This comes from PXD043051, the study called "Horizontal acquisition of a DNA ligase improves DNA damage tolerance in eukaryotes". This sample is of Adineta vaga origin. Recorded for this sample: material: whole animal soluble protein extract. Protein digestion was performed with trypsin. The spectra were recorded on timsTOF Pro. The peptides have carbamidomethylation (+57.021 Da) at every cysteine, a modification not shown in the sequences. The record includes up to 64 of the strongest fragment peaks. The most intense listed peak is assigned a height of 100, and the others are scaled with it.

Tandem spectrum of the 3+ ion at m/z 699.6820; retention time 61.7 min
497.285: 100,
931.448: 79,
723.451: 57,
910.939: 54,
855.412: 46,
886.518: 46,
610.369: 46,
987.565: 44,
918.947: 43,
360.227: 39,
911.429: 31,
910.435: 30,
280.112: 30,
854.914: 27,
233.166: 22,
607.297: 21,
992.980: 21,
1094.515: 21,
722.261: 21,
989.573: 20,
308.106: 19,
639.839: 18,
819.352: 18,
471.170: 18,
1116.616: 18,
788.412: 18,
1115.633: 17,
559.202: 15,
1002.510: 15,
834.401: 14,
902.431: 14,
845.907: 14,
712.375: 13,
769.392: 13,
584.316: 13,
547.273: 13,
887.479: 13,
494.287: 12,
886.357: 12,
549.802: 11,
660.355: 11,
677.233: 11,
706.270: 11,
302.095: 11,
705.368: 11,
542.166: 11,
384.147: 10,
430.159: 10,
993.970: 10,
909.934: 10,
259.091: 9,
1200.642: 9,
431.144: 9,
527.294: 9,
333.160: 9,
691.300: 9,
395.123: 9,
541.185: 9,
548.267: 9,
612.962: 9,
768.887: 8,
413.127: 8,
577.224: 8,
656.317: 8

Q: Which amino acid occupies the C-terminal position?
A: Lysine, symbol K.

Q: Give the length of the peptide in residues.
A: The peptide has 17 residues.

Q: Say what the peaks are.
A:
| m/z | ion |
|---|---|
| 360.227 | y3 +VNK |
| 497.285 | y4 +H |
| 610.369 | y5 +I |
| 723.451 | y6 +L |
| 886.518 | y7 +Y |
| 987.565 | y8 +T |
| 494.287 | y8++ |
| 1115.633 | y9 +Q |
| 639.839 | y10++ +Y |
| 768.887 | y12++ +EE |
| 854.914 | y14++ +GD |
| 612.962 | y15+++ +Q |
| 819.352 | b7 |
| 918.947 | b15++ |
| 549.802 | y9-NH3++ |
| 845.907 | y14-H2O++ |
| 909.934 | b15-H2O++ |
| 910.435 | b15-NH3++ |
| 233.166 | a2 |
| 259.091 | internal EE |
| 430.159 | internal QGDE |
| 431.144 | internal GDEE |
| 769.392 | y12++ isotope |
| 855.412 | y14++ isotope |
| 910.939 | b15-NH3++ isotope |

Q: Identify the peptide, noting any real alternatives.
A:
1. LFQGDEEYQTYLIHVNK (near certain, 99%)